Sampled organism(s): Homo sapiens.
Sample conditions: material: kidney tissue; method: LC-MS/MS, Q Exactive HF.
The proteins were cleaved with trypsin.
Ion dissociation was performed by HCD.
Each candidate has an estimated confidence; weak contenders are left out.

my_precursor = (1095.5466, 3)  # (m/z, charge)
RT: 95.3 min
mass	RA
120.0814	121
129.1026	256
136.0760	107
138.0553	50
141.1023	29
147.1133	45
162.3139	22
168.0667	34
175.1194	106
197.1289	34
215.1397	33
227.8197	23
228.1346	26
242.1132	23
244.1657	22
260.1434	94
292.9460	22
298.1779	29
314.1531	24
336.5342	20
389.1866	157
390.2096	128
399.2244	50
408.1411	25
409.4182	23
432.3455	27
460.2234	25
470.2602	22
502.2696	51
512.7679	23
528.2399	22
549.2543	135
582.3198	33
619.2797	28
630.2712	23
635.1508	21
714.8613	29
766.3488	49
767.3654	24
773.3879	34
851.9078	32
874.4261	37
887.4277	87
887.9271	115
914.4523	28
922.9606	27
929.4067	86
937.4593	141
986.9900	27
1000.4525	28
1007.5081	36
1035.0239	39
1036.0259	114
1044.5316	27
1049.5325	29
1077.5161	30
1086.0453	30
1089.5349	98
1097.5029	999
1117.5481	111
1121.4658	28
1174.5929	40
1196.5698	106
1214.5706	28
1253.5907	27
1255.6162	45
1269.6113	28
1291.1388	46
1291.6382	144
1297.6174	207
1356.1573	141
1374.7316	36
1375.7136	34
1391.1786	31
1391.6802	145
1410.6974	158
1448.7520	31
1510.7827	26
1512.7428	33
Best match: M[Oxidation]KETAENYLGHTAKNAVITVPAYFNDSQR, probability 0.90
Modifications: oxidation on M1
Calculated mass: 3283.5932 Da
Share of listed intensity explained: 47%
Backbone bonds with an ion: 10 of 28
Protein: Stress-70 protein, mitochondrial (HSPA9, P38646)
Residues: 174-202
Species: Homo sapiens
Fragment matches:
175.1194  y1
390.2096  y3
619.2797  y5
766.3488  y6
929.4067  y7
1000.4525  y8
1097.5029  y9
549.2543  y9(2+)
1196.5698  y10
1297.6174  y11
1410.6974  y12
1036.0259  b19-H2O(2+)
1086.0453  b20-NH3(2+)
1089.5349  prec-H2O(3+)
197.1289  internal VP
215.1397  internal IT
298.1779  internal TVP
120.0814  imm(F)
136.0760  imm(Y)